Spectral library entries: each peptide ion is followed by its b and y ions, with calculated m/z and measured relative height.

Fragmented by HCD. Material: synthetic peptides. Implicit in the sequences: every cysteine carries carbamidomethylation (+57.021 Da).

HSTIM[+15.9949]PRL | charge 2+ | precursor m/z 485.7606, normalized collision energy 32
* (132.102 : 4) (y1)
* (225.098 : 85) (b2)
* (326.146 : 4) (b3)
* (385.256 : 16) (y3)
* (420.213 : 26) (b7++)
* (439.230 : 4) (b4)
* (532.291 : 12) (y4)
* (586.265 : 9) (b5)
* (645.375 : 13) (y5)
* (746.423 : 51) (y6)
* (833.455 : 100) (y7)

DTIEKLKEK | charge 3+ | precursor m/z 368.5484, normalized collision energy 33
* (147.113 : 100) (y1)
* (217.082 : 28) (b2)
* (276.155 : 61) (y2)
* (323.218 : 15) (y5++)
* (387.740 : 28) (y6++)
* (404.250 : 61) (y3)
* (444.282 : 38) (y7++)
* (517.334 : 88) (y4)
* (645.429 : 69) (y5)
* (774.472 : 77) (y6)

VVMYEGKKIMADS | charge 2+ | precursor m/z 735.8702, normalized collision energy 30
* (106.050 : 2) (y1)
* (199.144 : 100) (b2)
* (221.077 : 13) (y2)
* (292.114 : 5) (y3)
* (330.185 : 31) (b3)
* (423.154 : 8) (y4)
* (489.750 : 4) (y9++)
* (493.248 : 4) (b4)
* (524.797 : 2) (b9++)
* (536.238 : 2) (y5)
* (571.282 : 27) (y10++)
* (590.317 : 5) (b10++)
* (622.291 : 5) (b5)
* (625.835 : 5) (b11++)
* (636.802 : 91) (y11++)
* (664.333 : 15) (y6)
* (683.349 : 29) (b12++)
* (686.336 : 34) (y12++)
* (792.428 : 5) (y7)
* (807.407 : 3) (b7)
* (849.450 : 31) (y8)
* (935.502 : 8) (b8)
* (978.492 : 30) (y9)
* (1048.586 : 12) (b9)
* (1141.556 : 36) (y10)
* (1179.626 : 6) (b10)
* (1272.596 : 37) (y11)
* (1371.665 : 2) (y12)

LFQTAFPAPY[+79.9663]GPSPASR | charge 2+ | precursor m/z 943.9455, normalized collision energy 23
* (261.160 : 2) (b2)
* (389.218 : 5) (b3)
* (430.241 : 2) (y4)
* (490.266 : 3) (b4)
* (506.218 : 2) (y9++)
* (561.303 : 15) (b5)
* (590.263 : 5) (y11++)
* (614.326 : 1) (y6)
* (663.798 : 10) (y12++)
* (671.347 : 3) (y7)
* (708.372 : 22) (b6)
* (805.424 : 2) (b7)
* (813.869 : 4) (y15++)
* (876.461 : 6) (b8)
* (887.403 : 1) (y16++)
* (1011.430 : 28) (y9)
* (1082.467 : 7) (y10)
* (1179.519 : 100) (y11)
* (1326.588 : 27) (y12)
* (1397.625 : 4) (y13)
* (1498.673 : 4) (y14)

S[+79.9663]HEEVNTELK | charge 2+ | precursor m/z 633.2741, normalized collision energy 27
* (147.113 : 68) (y1)
* (260.197 : 100) (y2)
* (305.065 : 44) (b2)
* (549.775 : 23) (y9++)
* (604.330 : 18) (y5)
* (703.398 : 35) (y6)
* (832.441 : 84) (y7)
* (877.309 : 14) (b7)
* (961.484 : 86) (y8)
* (1006.351 : 20) (b8)

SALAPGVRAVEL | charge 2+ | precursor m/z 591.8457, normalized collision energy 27
* (132.102 : 2) (y1)
* (159.076 : 6) (b2)
* (261.145 : 1) (y2)
* (272.160 : 45) (b3)
* (343.198 : 18) (b4)
* (420.751 : 31) (y8++)
* (456.269 : 6) (y9++)
* (587.351 : 2) (y5)
* (743.441 : 4) (y7)
* (823.478 : 1) (b9)
* (840.494 : 100) (y8)
* (911.531 : 16) (y9)
* (922.547 : 5) (b10)
* (1024.615 : 3) (y10)
* (1051.589 : 2) (b11)

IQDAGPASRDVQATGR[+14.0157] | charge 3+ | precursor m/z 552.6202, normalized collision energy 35
* (189.135 : 5) (y1)
* (242.150 : 10) (b2)
* (246.156 : 2) (y2)
* (347.204 : 2) (y3)
* (357.177 : 6) (b3)
* (418.241 : 5) (y4)
* (502.268 : 5) (y9++)
* (537.786 : 4) (y10++)
* (546.299 : 5) (y5)
* (586.313 : 24) (y11++)
* (614.823 : 32) (y12++)
* (645.368 : 7) (y6)
* (650.342 : 73) (y13++)
* (655.328 : 3) (b13++)
* (707.855 : 100) (y14++)
* (760.395 : 4) (y7)
* (771.885 : 22) (y15++)